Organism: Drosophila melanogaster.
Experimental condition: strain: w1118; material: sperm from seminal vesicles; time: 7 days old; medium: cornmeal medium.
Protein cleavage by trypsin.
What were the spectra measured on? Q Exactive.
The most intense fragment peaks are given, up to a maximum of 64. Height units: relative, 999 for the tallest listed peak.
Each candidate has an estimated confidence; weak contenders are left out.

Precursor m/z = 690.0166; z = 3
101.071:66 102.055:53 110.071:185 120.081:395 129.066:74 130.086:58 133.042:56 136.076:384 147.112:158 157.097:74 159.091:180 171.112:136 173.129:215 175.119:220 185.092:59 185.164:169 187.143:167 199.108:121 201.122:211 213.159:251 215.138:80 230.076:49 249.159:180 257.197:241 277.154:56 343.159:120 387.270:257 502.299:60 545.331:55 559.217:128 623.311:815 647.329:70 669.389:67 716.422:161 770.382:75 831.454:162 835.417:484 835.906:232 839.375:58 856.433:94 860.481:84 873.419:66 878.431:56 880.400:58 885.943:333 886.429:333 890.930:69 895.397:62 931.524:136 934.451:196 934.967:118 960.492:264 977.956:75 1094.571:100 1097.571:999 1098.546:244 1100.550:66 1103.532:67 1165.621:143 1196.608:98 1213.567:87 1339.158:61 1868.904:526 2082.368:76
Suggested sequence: ISPTMNDLVHEDTLDLVR (prob. 99%)
Elemental formula: C88H146N24O31S | Monoisotopic mass: 2067.0307 Da | Mass error: -1.3 ppm | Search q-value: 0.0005 | Neutral mass: 2067.028 Da | Order taken from the database: I1-S2, M5-L8, T13-L14, L16-V17
Explained peaks: y1 = 175.119, y3 = 387.270, y4 = 502.299, y6 = 716.422, y7 = 831.454, y8 = 960.492, y9 = 1097.571, y10 = 1196.608, y14^2 = 835.417, y15^2 = 885.943, y16^2 = 934.451, y16^3 = 623.311, b2 = 201.122, a2 = 173.129, NDL internal = 343.159, PTMND internal = 559.217, imm. E = 102.055, imm. H = 110.071